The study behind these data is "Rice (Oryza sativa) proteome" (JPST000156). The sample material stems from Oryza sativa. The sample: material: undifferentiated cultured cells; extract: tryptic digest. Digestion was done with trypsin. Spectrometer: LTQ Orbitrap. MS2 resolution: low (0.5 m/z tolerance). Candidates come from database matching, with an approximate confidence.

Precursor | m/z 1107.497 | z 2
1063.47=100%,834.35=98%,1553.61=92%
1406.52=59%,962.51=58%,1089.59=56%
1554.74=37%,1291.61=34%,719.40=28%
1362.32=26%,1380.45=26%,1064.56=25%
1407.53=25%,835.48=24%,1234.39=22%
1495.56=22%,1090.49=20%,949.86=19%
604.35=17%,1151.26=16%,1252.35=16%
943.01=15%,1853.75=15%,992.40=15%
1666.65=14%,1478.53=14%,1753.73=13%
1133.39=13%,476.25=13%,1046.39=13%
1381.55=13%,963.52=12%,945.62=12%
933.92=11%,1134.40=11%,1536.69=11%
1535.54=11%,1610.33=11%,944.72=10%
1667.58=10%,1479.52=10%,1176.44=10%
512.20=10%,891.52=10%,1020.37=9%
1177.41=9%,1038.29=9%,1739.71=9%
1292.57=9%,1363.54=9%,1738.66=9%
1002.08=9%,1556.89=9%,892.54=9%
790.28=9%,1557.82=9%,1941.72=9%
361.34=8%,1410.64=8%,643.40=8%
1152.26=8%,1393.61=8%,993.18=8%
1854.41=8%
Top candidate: TEVMSIFDDLTQDDQDSVR [0.99]
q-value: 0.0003
Taxon: Oryza sativa
Neutral mass: 2212.979 Da
Peak identities: 361.34 = y3 +SVR, 476.25 = y4 +D, 604.35 = y5 +Q, 719.40 = y6 +D, 834.35 = y7 +D, 962.51 = y8 +Q, 1063.47 = y9 +T, 1176.44 = y10 +L, 1291.61 = y11 +D, 1406.52 = y12 +D, 1553.61 = y13 +F, 1666.65 = y14 +I, 1753.73 = y15 +S, 943.01 = y16++ +M, 992.40 = y17++ +V, 1038.29 = b9, 1151.26 = b10 +L, 1252.35 = b11 +T, 1380.45 = b12 +Q, 1495.56 = b13 +D, 1738.66 = b15 +DQ, 1853.75 = b16 +D, 1046.39 = y9-NH3, 1535.54 = y13-H2O, 643.40 = b6-H2O, 790.28 = b7-H2O, 1020.37 = b9-H2O, 1133.39 = b10-H2O, 1234.39 = b11-H2O, 1478.53 = b13-NH3, 835.48 = y7 13C, 963.52 = y8 13C, 1064.56 = y9 13C, 1134.40 = b10-H2O 13C, 1152.26 = b10 13C, 1177.41 = y10 13C, 1292.57 = y11 13C, 1381.55 = b12 13C, 1407.53 = y12 13C, 1479.52 = b13-NH3 13C, 1536.69 = y13-H2O 13C, 1554.74 = y13 13C, 1667.58 = y14 13C, 1739.71 = b15 13C